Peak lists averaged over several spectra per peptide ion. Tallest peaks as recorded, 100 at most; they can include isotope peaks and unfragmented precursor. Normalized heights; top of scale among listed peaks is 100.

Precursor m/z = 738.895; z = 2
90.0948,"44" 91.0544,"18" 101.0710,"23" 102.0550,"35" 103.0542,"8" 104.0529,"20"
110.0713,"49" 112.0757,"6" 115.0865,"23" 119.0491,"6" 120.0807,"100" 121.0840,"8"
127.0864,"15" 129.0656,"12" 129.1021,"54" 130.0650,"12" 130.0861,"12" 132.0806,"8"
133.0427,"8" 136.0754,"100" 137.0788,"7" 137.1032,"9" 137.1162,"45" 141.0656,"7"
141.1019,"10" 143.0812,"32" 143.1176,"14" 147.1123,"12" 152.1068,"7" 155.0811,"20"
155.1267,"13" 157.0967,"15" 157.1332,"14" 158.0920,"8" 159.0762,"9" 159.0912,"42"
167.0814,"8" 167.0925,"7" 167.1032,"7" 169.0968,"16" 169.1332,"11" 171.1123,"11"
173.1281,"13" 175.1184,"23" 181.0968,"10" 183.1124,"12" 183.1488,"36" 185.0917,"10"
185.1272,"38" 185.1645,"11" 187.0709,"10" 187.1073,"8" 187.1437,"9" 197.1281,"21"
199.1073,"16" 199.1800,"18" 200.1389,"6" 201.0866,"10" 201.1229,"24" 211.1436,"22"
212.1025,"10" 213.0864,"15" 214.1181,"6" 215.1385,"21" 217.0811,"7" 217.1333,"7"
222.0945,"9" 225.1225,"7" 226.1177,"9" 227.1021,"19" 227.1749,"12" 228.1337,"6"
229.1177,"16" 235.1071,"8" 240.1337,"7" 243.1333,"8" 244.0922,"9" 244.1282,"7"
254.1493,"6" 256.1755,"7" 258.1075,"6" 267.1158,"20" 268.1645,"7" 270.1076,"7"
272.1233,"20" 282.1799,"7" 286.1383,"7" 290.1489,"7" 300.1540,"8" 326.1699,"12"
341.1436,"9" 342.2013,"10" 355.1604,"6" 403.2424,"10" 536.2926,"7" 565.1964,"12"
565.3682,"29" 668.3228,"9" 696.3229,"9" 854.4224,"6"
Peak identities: 120.0807: F immonium, 137.1162: y1-H2O, 102.0550: E immonium, 143.0812: b2, 115.0865: a2, 272.1233: b3, 155.1267: y1, 403.2424: y3, 121.0840: F immonium isotope, 244.1282: a3, 256.1755: y2
Putative peptide: AAEIDATAFALFTK[Label:13C(6)15N(2)], 90%
Mods: a heavy SILAC label on K14
Taxon: Escherichia coli

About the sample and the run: This sample is of Escherichia coli origin. Fragmentation method: HCD.